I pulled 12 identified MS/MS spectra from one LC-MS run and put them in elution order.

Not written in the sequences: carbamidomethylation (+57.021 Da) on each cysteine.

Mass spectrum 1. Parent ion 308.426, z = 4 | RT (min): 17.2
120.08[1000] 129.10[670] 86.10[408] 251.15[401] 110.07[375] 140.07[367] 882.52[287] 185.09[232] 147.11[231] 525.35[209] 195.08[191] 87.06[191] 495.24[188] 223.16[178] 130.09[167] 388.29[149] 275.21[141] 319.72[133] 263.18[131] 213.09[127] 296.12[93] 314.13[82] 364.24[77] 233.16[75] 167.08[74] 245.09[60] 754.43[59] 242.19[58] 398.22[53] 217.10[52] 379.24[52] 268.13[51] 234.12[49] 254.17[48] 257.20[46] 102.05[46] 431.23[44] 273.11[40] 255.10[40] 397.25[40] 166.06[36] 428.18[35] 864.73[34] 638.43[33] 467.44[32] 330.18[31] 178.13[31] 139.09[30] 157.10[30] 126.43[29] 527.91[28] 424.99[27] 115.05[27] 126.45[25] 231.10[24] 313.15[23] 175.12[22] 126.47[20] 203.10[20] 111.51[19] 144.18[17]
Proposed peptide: ETTNFLHIKK
Confidence in the match: 99%
Calculated mass: 1229.6768 Da
Backbone bonds with an ion: 6 of 9
Order not fixed by the main ion series: E1-T2, T3-F5
Annotated peaks: imm(L/I) 86.10; imm(N) 87.06; a1 102.05; imm(H) 110.07; imm(F) 120.08; y1-H2O 129.10; y1-NH3 130.09; y1 147.11; a2 203.10; b2-H2O 213.09; internal LH-CO 223.16; b2 231.10; internal IK 242.19; internal LH 251.15; y2-H2O 257.20; y4^2 263.18; y2 275.21; b3-H2O 314.13; y5^2 319.72; internal LHI 364.24; internal HIK 379.24; y3 388.29; internal FLH 398.22; b4-H2O 428.18; y4 525.35; y7-NH3 882.52

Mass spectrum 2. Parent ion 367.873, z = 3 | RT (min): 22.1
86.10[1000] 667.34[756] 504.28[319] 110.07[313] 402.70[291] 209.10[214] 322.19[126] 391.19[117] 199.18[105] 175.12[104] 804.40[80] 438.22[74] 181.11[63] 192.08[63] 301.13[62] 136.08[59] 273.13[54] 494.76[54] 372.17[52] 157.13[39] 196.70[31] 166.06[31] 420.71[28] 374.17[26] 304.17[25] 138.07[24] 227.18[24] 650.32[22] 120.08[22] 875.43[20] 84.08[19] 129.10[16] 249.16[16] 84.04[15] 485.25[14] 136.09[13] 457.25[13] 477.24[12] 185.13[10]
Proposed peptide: ILAHYLSER
Confidence in the match: 99%
Calculated mass: 1100.5978 Da
Backbone bonds with an ion: 7 of 8
Order not fixed by the main ion series: S7-E8
Annotated peaks: imm(E-H2O) 84.04; imm(L/I) 86.10; imm(H) 110.07; imm(Y) 136.08; internal LA-CO 157.13; y1 175.12; internal AH-CO 181.11; internal LA 185.13; a2 199.18; internal AH 209.10; b2 227.18; internal HY-CO 273.13; internal HY 301.13; internal LAH 322.19; internal AHY 372.17; y3-NH3 374.17; y3 391.19; y6^2 402.70; y7^2 438.22; internal LAHY 485.25; y8^2 494.76; y4 504.28; y5-NH3 650.32; y5 667.34; y6 804.40; y7 875.43

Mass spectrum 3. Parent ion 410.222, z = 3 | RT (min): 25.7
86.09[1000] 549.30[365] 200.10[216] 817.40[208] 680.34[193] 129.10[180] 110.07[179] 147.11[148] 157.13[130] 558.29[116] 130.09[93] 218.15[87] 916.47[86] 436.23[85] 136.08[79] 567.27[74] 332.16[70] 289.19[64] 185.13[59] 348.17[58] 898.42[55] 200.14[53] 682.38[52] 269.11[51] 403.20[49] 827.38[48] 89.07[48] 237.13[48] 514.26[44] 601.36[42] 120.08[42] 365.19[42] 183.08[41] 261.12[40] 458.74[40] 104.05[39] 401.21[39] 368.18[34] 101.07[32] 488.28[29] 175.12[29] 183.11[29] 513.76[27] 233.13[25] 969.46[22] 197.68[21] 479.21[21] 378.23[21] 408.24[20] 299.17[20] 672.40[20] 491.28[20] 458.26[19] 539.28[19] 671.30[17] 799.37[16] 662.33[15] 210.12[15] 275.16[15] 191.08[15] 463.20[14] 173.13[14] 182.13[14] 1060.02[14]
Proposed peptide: IAQVHMPYAAK
Confidence in the match: 99%
Calculated mass: 1227.6434 Da
Backbone bonds with an ion: 9 of 10
Order not fixed by the main ion series: P7-Y8
Annotated peaks: imm(L/I) 86.09; imm(Q) 101.07; imm(M) 104.05; imm(H) 110.07; y1-H2O 129.10; y1-NH3 130.09; imm(Y) 136.08; y1 147.11; a2 157.13; b2 185.13; internal AQ 200.10; y2-H2O 200.14; y2 218.15; internal PY-CO 233.13; internal VH 237.13; internal PY 261.12; internal HM 269.11; b5^2 275.16; y3 289.19; internal AQV 299.17; y6-NH3^2 332.16; internal QVH 365.19; internal VHM 368.18; internal PYAA 403.20; internal AQVH 436.23; y8^2 458.74; internal MPYA 463.20; y9-NH3^2 514.26; y5 549.30; y10^2 558.29; b6-H2O 662.33; b6 680.34; y7 817.40; y8 916.47

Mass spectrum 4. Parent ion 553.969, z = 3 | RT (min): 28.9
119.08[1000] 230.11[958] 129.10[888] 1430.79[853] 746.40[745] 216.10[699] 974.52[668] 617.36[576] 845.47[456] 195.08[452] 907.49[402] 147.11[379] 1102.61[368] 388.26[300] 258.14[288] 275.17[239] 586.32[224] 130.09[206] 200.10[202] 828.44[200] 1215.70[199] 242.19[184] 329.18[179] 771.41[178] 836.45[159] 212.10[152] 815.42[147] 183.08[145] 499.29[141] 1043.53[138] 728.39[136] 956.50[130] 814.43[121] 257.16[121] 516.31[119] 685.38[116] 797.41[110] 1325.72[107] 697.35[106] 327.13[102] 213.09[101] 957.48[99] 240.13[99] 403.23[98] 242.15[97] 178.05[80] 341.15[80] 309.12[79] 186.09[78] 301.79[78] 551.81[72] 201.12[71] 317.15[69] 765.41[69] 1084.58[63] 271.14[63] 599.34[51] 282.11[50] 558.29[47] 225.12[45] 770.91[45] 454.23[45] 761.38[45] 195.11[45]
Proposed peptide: TQSQLKEVETQLQK
Confidence in the match: 99%
Calculated mass: 1658.8839 Da
Backbone bonds with an ion: 12 of 13
Order not fixed by the main ion series: T1-Q2
Annotated peaks: y1-H2O 129.10; y1-NH3 130.09; y1 147.11; b2-H2O 212.10; b2-NH3 213.09; internal QS 216.10; b2 230.11; internal QL 242.15; internal LK 242.19; y2-H2O 257.16; y2-NH3 258.14; y2 275.17; b3 317.15; internal SQL 329.18; y3 388.26; y4-NH3 499.29; y4 516.31; y9^2 551.81; b5 558.29; y5 617.36; y6-H2O 728.39; y6 746.40; y13-NH3^2 771.41; b7-H2O 797.41; b7 815.42; y7-NH3 828.44; y7 845.47; y8-H2O 956.50; y8-NH3 957.48; y8 974.52; b9 1043.53; y9 1102.61; y10 1215.70; y12 1430.79
Looks chimeric with: AQAATEAGLFK [z=2] - b2 200.10; b3 271.14; y7 765.41; y8 836.45; y9 907.49

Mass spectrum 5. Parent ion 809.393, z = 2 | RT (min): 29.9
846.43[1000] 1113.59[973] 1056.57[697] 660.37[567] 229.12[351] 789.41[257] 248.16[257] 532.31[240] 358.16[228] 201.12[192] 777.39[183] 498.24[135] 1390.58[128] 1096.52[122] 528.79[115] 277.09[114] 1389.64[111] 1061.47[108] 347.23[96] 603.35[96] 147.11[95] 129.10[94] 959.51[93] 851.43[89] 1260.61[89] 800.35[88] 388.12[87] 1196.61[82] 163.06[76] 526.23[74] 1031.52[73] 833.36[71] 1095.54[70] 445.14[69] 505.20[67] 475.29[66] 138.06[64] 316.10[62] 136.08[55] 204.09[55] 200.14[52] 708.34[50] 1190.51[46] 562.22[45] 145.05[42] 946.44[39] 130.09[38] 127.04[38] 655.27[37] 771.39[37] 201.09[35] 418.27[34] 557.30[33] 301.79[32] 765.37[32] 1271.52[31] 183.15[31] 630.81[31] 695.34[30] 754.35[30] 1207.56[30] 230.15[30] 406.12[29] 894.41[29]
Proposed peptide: VEEM[Oxidation]GPLGEGAGGAVTK
Confidence in the match: 99%
Calculated mass: 1616.7716 Da
Backbone bonds with an ion: 15 of 16
Order not fixed by the main ion series: V1-E2
Annotated peaks: y1-H2O 129.10; y1-NH3 130.09; y1 147.11; a2 201.12; b2 229.12; y2-H2O 230.15; y2 248.16; internal EM[Oxidation] 277.09; y3 347.23; b3 358.16; internal EEM[Oxidation]-H2O 388.12; internal EEM[Oxidation] 406.12; y4 418.27; y5 475.29; b4 505.20; y12^2 528.79; y6 532.31; y13^2 557.30; b5 562.22; y7 603.35; y14^2 630.81; y8 660.37; y15^2 695.34; b7-H2O 754.35; b8-CH4SO 765.37; y9-H2O 771.39; precursor-CH4SO^2 777.39; y9 789.41; y10 846.43; y11 959.51; y12 1056.57; y13 1113.59; b14-CH4SO 1207.56; y14 1260.61

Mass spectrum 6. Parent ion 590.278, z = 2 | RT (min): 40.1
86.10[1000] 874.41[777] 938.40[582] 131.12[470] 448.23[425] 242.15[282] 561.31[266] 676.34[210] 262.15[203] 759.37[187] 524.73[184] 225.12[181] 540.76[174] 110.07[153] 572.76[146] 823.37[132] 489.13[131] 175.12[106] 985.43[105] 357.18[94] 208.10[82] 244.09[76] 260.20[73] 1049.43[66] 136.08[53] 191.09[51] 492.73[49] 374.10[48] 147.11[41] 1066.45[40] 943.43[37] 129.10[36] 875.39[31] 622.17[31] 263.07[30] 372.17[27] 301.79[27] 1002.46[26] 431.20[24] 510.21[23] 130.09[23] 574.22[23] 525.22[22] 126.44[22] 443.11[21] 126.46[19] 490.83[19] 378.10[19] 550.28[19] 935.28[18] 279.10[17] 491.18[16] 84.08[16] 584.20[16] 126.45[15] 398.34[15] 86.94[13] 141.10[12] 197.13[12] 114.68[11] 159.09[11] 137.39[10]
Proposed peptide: LQDM[Oxidation]DIWSR
Confidence in the match: 99%
Calculated mass: 1178.5390 Da
Backbone bonds with an ion: 8 of 8
Order not fixed by the main ion series: none
Annotated peaks: imm(L/I) 86.10; imm(W) 159.09; y1 175.12; b2-NH3 225.12; b2 242.15; internal QD 244.09; y2 262.15; internal DM[Oxidation] 263.07; b3 357.18; internal DM[Oxidation]D 378.10; y3-NH3 431.20; y3 448.23; internal DM[Oxidation]DI 491.18; y8-H2O^2 524.73; y8-NH3^2 525.22; y4 561.31; y5 676.34; y6-CH4SO 759.37; y6 823.37; y7-CH4SO 874.41; y7 938.40; y8-CH4SO 1002.46; y8-NH3 1049.43; y8 1066.45

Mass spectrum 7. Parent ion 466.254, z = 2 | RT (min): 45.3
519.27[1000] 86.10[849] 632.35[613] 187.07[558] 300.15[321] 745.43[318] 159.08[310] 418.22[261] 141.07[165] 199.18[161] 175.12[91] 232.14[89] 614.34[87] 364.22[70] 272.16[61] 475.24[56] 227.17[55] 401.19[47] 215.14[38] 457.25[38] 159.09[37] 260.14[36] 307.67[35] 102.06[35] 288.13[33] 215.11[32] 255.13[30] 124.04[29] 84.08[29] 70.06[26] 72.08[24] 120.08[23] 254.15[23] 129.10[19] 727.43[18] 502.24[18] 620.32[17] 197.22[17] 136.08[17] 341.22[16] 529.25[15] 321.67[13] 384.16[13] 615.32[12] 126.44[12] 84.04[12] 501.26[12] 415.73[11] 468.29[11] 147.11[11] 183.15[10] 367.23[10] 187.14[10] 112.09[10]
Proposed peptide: GELLTWGR
Confidence in the match: 99%
Calculated mass: 930.4923 Da
Backbone bonds with an ion: 6 of 7
Order not fixed by the main ion series: G1-E2
Annotated peaks: imm(E-H2O) 84.04; imm(L/I) 86.10; imm(E) 102.06; imm(R-NH3) 112.09; a2 159.08; imm(W) 159.09; y1 175.12; b2 187.07; internal LT-CO 187.14; internal LL-CO 199.18; y2-NH3 215.11; internal LT 215.14; internal LL 227.17; y2 232.14; y4^2 260.14; a3 272.16; internal TW 288.13; b3 300.15; y5-H2O^2 307.67; y6-H2O^2 364.22; y3-NH3 401.19; y3 418.22; precursor-H2O^2 457.25; y4-H2O 501.26; y4-NH3 502.24; y4 519.27; y5-H2O 614.34; y5-NH3 615.32; y5 632.35; y6-H2O 727.43; y6 745.43

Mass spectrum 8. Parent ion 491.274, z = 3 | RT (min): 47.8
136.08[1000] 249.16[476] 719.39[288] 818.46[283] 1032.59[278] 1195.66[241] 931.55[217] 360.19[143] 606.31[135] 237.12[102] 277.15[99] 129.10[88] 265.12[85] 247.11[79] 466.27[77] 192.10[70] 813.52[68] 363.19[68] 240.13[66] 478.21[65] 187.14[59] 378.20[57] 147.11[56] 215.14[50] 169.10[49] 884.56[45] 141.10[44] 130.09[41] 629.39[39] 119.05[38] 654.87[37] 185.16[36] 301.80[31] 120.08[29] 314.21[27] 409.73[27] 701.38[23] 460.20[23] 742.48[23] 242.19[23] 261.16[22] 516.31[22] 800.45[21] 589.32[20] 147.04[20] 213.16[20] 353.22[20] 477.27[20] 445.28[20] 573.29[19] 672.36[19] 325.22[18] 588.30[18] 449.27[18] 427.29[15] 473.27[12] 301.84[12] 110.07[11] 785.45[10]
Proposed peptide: YLYTLVLKDSEK
Confidence in the match: 99%
Calculated mass: 1470.7970 Da
Backbone bonds with an ion: 10 of 11
Order not fixed by the main ion series: S10-E11
Annotated peaks: y1-H2O 129.10; y1-NH3 130.09; imm(Y) 136.08; y1 147.11; internal LV-CO 185.16; internal TL-CO 187.14; internal LV 213.16; internal TL 215.14; internal YT-CO 237.12; internal LK 242.19; internal YT-H2O 247.11; a2 249.16; internal YT 265.12; b2 277.15; internal TLV 314.21; internal LYT-H2O 360.19; y3 363.19; internal LYT 378.20; y7^2 409.73; internal TLVL 427.29; y4-H2O 460.20; y8^2 466.27; internal YTLV 477.27; y4 478.21; y5-H2O 588.30; y10-H2O^2 589.32; y5 606.31; y11^2 654.87; y6-H2O 701.38; y6 719.39; y7-H2O 800.45; y7 818.46; y8 931.55; y9 1032.59; y10 1195.66

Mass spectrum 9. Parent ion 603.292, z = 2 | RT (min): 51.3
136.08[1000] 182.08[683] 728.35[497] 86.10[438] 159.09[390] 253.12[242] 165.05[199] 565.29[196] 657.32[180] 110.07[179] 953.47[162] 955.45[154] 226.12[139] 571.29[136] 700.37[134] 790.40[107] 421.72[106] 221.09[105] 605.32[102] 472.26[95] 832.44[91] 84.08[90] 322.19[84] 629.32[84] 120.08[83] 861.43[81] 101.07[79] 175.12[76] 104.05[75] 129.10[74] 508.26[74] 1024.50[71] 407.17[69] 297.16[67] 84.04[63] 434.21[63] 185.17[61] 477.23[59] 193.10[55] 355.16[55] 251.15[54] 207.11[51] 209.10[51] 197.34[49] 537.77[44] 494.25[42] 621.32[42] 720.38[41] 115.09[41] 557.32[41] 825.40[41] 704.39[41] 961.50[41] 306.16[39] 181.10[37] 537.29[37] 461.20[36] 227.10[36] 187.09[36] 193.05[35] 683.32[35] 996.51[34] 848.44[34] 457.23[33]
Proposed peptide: M[Oxidation]PEQVLWMR
Confidence in the match: 98%
Calculated mass: 1204.5733 Da
Backbone bonds with an ion: 6 of 8
Order not fixed by the main ion series: M1-P2, L6-W7
Annotated peaks: imm(E-H2O) 84.04; imm(L/I) 86.10; imm(Q) 101.07; imm(M) 104.05; imm(W) 159.09; y1 175.12; b2-CH4SO 181.10; y2 306.16; precursor-CH4SO^2 571.29; y4 605.32; y5 704.39; y6 832.44; y7 961.50

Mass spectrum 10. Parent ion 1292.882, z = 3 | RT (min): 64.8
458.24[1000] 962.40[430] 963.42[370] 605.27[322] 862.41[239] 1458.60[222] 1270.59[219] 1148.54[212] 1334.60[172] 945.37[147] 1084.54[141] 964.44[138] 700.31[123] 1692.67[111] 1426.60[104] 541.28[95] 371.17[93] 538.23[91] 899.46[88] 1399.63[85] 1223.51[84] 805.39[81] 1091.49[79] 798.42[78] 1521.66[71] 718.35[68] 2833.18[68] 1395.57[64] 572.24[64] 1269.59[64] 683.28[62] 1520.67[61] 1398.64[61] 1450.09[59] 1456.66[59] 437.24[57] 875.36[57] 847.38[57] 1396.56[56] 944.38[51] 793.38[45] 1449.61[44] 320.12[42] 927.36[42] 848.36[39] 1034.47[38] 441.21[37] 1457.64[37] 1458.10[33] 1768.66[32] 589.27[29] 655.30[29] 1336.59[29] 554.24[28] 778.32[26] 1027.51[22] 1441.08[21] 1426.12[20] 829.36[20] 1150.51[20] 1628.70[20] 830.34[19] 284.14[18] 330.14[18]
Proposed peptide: SPWSNQFDPPLEGGNQGGSGGDGDGEGEGGATGSIM[Oxidation]PGER
Confidence in the match: 90%
Calculated mass: 3875.6201 Da
Backbone bonds with an ion: 15 of 39
Order not fixed by the main ion series: S1-W3, S4-N5, P9-L11, G13-D24, G25-E26, G27-E28, G29-T32, P37-R40
Annotated peaks: internal SNQ 330.14; b3 371.17; internal PPLE 437.24; y4-NH3 441.21; y4 458.24; y5-CH4SO 541.28; b5-H2O 554.24; b5 572.24; y5 605.27; b6-NH3 683.28; b6 700.31; y6 718.35; y8-CH4SO 798.42; y7 805.39; b7-H2O 829.36; b7-NH3 830.34; b7 847.38; y8 862.41; y9-CH4SO 899.46; b8-H2O 944.38; b8-NH3 945.37; b8 962.40; y12-CH4SO 1084.54; y12 1148.54; b11 1269.59; y14 1334.60; b12 1398.64; y32-NH3^2 1449.61; y16-CH4SO 1456.66; y16 1520.67; y16+i 1521.66

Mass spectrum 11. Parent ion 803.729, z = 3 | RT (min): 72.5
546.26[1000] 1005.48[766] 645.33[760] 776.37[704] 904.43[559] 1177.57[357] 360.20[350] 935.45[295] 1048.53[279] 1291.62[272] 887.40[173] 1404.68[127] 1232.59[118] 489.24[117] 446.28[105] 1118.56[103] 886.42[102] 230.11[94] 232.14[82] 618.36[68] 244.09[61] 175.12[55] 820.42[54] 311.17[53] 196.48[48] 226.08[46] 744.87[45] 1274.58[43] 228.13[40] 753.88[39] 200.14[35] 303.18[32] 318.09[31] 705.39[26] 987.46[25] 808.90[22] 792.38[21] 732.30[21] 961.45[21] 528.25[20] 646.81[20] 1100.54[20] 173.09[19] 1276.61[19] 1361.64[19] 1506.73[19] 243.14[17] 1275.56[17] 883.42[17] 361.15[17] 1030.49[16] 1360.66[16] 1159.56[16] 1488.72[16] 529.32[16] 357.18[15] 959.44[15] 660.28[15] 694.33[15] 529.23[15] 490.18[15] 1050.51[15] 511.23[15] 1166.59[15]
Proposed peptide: KFGITASDDLENLTQMVGEGAGR
Confidence in the match: 99%
Calculated mass: 2408.1642 Da
Backbone bonds with an ion: 18 of 22
Order not fixed by the main ion series: K1-I4, T5-A6
Annotated peaks: internal TA 173.09; y1 175.12; internal NL-CO 200.14; internal EN-H2O 226.08; internal NL 228.13; internal TQ 230.11; y2 232.14; internal LE 243.14; internal EN 244.09; y3 303.18; internal SDD 318.09; internal LEN 357.18; y4 360.20; internal TQM 361.15; b4 446.28; y5 489.24; y6-H2O 528.25; y6-NH3 529.23; y6 546.26; b6 618.36; y7 645.33; b7 705.39; b14-NH3^2 744.87; y8 776.37; b8 820.42; y9-H2O 886.42; y9-NH3 887.40; y9 904.43; b9 935.45; y10-H2O 987.46; y10 1005.48; y20-NH3^2 1030.49; b10 1048.53; y11-H2O 1100.54; y11 1118.56; b11-H2O 1159.56; b11 1177.57; y12 1232.59; b12-NH3 1274.58; b12 1291.62; y13 1361.64; b14-NH3 1488.72

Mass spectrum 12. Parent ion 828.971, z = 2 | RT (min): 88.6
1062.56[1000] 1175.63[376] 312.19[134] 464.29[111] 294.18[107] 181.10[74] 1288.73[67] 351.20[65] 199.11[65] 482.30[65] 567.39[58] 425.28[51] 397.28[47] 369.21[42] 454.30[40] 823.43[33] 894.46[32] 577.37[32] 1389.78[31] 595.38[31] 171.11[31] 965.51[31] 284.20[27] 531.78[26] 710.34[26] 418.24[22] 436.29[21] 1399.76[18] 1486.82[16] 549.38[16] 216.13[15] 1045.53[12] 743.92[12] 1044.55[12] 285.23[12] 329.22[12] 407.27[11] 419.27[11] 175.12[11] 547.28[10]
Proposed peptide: GLPTILPAALYEAATR
Confidence in the match: 99%
Calculated mass: 1655.9247 Da
Backbone bonds with an ion: 12 of 15
Order not fixed by the main ion series: G1-L2, A13-T15
Annotated peaks: b2 171.11; y1 175.12; internal PT-H2O 181.10; internal PT 199.11; internal LPT-H2O 294.18; internal LPT 312.19; b4-H2O 351.20; b4 369.21; y4 418.24; internal LPTI 425.28; a5 454.30; b5-H2O 464.29; b5 482.30; y10^2 531.78; y5 547.28; a6 567.39; b6-H2O 577.37; b6 595.38; y6 710.34; y14^2 743.92; y7 823.43; y8 894.46; y9 965.51; y10-H2O 1044.55; y10-NH3 1045.53; y10 1062.56; y11 1175.63; y12 1288.73; y13 1389.78; y14 1486.82

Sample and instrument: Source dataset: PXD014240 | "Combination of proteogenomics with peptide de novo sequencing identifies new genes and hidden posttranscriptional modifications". The material is from Sordaria macrospora. Experimental condition: strain: R19027 (wild type); genotype: wild type; genome: PRJNA391581; material: mycelium; time: 7 days; medium: BMM liquid medium; method: trypsin digestion, pH 8. Digestion protease: trypsin.